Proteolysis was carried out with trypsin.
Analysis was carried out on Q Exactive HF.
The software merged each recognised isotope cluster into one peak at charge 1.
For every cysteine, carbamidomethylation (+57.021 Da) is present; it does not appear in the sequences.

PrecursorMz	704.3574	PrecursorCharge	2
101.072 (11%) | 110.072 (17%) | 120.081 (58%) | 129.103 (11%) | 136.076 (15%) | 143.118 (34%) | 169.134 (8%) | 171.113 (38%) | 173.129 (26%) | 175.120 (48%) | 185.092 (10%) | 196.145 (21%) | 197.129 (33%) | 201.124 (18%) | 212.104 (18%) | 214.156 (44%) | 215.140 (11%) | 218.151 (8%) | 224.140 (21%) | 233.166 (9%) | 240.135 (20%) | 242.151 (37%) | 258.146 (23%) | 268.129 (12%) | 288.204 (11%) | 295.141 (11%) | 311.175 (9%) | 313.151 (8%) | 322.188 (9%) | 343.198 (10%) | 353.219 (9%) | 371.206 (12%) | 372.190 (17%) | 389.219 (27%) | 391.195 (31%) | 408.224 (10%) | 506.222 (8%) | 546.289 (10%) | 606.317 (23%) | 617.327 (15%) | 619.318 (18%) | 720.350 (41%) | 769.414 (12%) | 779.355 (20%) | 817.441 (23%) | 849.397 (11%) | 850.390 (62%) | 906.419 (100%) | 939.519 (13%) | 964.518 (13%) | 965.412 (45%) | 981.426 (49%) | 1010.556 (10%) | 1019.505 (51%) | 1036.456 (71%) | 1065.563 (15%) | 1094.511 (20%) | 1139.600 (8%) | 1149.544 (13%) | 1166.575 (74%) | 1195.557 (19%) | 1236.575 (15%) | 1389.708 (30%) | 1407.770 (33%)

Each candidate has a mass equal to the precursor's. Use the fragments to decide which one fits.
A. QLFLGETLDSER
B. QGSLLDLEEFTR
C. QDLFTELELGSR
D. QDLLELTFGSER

A
The b and y ions that match come to 10 for A, 1 for B, 1 for C and 2 for D.

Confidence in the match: almost certain
Interpreted peaks: a1+ = 101.07, immonium F = 120.08, y1+ = 175.12, a2+ = 214.16, b2-H2O+ = 224.14, b2+ = 242.15, b3-H2O+ = 371.21, b3-NH3+ = 372.19, b3+ = 389.22, y3+ = 391.20, y4+ = 506.22, y6+ = 720.35, y7+ = 849.40, y8+ = 906.42, y9+ = 1019.51, y10-NH3+ = 1149.54, y10+ = 1166.58